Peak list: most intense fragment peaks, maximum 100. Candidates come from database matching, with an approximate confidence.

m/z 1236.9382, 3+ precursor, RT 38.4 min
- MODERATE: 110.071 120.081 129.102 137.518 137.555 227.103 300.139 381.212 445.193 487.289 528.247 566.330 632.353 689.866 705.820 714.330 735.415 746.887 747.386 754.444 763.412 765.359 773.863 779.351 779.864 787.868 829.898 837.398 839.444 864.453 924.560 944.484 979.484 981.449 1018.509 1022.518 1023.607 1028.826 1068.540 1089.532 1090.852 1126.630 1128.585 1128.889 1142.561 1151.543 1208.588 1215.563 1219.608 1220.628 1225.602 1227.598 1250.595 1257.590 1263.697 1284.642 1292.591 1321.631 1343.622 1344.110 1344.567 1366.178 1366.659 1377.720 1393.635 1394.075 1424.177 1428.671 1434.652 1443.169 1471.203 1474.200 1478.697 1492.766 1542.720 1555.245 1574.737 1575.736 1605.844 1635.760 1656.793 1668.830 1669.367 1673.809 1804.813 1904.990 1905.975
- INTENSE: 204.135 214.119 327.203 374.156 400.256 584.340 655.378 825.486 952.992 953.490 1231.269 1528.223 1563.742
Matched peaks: 110.071 imm H, 120.081 imm F, 129.102 y(1)-H2O, 204.135 y(2), 214.119 b(2), 300.139 internal PMA, 327.203 b(3), 381.212 internal PSPV, 400.256 y(4), 487.289 y(5), 528.247 internal PMALD, 566.330 y(6)-H2O, 584.340 y(6), 632.353 y(13)++, 655.378 y(7), 705.820 b(13)-NH3++, 714.330 b(13)++, 735.415 a(7), 746.887 y(15)++, 747.386 y(15)++ M+1, 754.444 y(8), 763.412 b(7), 779.351 b(14)-NH3++, 787.868 b(14)++, 825.486 y(9), 837.398 b(15)++, 864.453 b(8), 924.560 y(10), 944.484 y(19)-NH3++, 952.992 y(19)++, 953.490 y(19)++ M+1, 979.484 b(9), 1018.509 y(20)++, 1023.607 y(11), 1126.630 y(12), 1142.561 b(10), 1231.269 parent-NH3+++, 1263.697 y(13), 1343.622 b(24)++, 1377.720 y(14), 1492.766 y(15), 1574.737 b(14), 1575.736 b(14) M+1, 1605.844 y(16), 1656.793 b(15)-NH3, 1673.809 b(15), 1804.813 b(16), 1904.990 y(19)
Proposed sequence: VNLIGEHTDYNNGFVMPMALDNHCVVAVAPSPVGK
Estimated confidence: confident
PTMs: none; Elemental formula: C163H254N44O49S3; Calculated monoisotopic mass: 3707.7898 Da; Precursor error: +0.8 ppm; Share of listed intensity explained: 61%; Cleavages seen: 24 of 34; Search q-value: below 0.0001; Precursor neutral mass: 3707.793 Da

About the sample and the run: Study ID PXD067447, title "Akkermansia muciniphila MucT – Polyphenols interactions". Species sampled: Akkermansia muciniphila ATCC BAA-835. The sample: strain: MucT (ATCC BAA-835); material: cells; medium: basal medium; treatment: vehicle control; time: 21 h. Cleavage enzyme: trypsin. Acquisition details: instrument Orbitrap Exploris 480, fragmentation HCD.